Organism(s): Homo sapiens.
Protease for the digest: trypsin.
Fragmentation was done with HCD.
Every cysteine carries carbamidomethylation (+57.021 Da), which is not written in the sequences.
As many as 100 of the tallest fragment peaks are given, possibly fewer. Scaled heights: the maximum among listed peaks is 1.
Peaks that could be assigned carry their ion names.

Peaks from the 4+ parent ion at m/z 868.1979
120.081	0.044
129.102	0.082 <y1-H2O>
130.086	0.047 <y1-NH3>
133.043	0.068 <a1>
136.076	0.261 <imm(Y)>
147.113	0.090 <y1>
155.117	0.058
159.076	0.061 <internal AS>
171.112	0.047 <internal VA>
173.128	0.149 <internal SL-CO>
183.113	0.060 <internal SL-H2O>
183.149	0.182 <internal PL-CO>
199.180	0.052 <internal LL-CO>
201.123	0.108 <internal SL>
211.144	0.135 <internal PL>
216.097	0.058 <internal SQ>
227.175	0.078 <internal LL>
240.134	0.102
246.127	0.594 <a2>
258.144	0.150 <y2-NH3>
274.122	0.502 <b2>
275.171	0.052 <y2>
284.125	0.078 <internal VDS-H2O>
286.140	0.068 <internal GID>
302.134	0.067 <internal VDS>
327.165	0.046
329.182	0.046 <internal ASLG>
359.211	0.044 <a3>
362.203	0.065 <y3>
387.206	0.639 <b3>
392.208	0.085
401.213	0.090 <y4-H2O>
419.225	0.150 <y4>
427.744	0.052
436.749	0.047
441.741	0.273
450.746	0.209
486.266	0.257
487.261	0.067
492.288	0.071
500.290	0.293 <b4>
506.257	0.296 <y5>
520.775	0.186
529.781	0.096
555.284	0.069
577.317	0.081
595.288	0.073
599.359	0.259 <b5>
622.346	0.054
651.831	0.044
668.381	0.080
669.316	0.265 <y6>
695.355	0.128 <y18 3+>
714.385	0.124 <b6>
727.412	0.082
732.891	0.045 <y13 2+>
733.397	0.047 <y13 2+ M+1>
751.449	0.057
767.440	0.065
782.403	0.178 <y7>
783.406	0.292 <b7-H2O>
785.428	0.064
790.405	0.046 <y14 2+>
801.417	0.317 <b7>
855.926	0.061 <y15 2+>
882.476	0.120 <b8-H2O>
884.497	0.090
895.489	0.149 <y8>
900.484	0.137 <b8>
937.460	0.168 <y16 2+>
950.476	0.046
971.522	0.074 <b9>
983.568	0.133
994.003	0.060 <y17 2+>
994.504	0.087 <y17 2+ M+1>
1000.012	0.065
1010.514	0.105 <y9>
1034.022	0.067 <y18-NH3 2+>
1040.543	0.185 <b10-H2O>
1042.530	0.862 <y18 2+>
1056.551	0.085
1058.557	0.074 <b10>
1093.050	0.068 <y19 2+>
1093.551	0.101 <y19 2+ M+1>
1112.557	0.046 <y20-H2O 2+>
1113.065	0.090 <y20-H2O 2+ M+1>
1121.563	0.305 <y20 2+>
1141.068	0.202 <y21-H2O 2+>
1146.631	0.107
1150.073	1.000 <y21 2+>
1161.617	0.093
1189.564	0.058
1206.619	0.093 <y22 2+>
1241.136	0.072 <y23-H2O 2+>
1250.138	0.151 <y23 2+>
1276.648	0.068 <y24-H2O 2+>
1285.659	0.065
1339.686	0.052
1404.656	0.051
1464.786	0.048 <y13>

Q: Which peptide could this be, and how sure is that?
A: {"CLLLVDSVASLGGTPLYMDRQGIDILYSGSQK": "99%"}

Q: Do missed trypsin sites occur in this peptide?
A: The number of missed sites is 1: after R20.

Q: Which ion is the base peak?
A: m/z 1150.073 is assigned as y21 2+, that is, the last 21 residues (GGTPLYMDRQGIDILYSGSQK), charge 2+.

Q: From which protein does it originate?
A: Alanine--glyoxylate aminotransferase (AGXT, P21549), residues 178 to 209.

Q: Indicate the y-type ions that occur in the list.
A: y1, y2, y3, y4, y5, y6, y7, y8, y9, y13, y14, y15, y16, y17, y18, y19, y20, y21, y22 and y23.